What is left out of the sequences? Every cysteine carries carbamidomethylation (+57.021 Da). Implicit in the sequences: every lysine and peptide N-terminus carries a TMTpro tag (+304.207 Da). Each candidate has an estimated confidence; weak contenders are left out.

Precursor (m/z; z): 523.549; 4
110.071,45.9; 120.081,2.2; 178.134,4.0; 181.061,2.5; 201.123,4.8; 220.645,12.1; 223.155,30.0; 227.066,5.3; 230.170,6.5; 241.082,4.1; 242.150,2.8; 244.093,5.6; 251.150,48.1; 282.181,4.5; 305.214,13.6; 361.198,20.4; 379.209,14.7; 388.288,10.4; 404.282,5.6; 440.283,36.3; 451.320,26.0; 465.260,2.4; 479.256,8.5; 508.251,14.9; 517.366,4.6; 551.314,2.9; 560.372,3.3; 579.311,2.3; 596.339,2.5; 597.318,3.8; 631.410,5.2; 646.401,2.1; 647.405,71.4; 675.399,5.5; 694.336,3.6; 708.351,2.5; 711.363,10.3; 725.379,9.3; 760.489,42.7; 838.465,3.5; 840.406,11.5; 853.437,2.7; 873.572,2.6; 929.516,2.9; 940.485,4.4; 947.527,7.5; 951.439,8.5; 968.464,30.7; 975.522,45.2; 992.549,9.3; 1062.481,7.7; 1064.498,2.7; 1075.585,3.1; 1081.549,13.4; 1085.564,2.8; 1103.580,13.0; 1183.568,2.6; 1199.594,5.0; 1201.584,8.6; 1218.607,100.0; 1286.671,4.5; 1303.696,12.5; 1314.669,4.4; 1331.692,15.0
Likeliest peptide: HLQEYQDLLN(-nh3)VK, 0.75; or another sequence or form, 0.25
Precursor neutral mass: 2090.167 Da
Peak labels: 451.320 -> y1 +K, 647.405 -> y3 +N(-nh3)V, 760.489 -> y4 +L, 873.572 -> y5 +L, 975.522 -> b5, 1103.580 -> b6 +Q, 1218.607 -> b7 +D, 1331.692 -> b8 +L, 479.256 -> b5-18(2+), 1085.564 -> b6-18, 1201.584 -> b7-17, 1314.669 -> b8-17, 947.527 -> a5, 1075.585 -> a6, 1303.696 -> a8, 242.150 -> internal LQ, 244.093 -> internal QD, 110.071 -> immonium H, 305.214 -> tag ion

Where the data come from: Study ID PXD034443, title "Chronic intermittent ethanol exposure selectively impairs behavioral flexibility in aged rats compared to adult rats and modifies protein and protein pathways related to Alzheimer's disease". Organism(s): Rattus norvegicus. Recorded for this sample: material: hippocampus; time: young adult (8 weeks old at start); tmt mix: ethanol gavage and water gavage rats; fraction: 7. The peptides result from digestion with trypsin. Recorded on Q Exactive HF.